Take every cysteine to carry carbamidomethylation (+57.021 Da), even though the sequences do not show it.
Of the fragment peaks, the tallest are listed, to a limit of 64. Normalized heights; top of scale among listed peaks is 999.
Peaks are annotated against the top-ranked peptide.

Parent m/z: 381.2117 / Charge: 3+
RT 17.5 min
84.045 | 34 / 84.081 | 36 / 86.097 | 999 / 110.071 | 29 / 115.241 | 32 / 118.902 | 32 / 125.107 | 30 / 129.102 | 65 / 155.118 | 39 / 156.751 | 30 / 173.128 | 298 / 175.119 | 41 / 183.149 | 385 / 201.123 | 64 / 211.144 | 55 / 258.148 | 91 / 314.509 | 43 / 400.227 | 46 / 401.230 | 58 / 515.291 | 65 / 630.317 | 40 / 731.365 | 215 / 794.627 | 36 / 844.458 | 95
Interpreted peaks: 515.291 y4+, 258.148 y4++, 630.317 y5+, 731.365 y6+, 844.458 y7+, 201.123 b2+, 129.102 y1-H2O+, 173.128 a2+, 183.149 internal-PL-CO, 211.144 internal-PL, 84.081 immonium K-NH3, 86.097 immonium L/I
Candidate peptides:
#1 LSPLTDDRPK - 99%
Chemical formula: C49H84N14O17; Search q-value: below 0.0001; Protein match: Nucleotidyltransferase family protein (CCNA_01210, A0A0H3C7D9); Position in protein: 17-26; Taxon: Caulobacter vibrioides; Residues the ladder does not order: L1-S2, D7-K10

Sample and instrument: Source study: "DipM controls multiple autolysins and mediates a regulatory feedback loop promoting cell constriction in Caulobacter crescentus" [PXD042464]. Source species: Caulobacter vibrioides. Formaldehyde-crosslinked cells grown in M2G with xylose were lysed (French press, Triton X-100), anti-FLAG magnetic bead pull-down, on-bead trypsin digestion, C18 cleanup, LC-MS/MS on Q Exactive Plus. The sample: strain: NA1000 derivative; material: cells; extract: anti-FLAG co-immunoprecipitation after formaldehyde crosslinking. Protein cleavage by trypsin. The instrument in this experiment was Q Exactive Plus; ions were fragmented by HCD.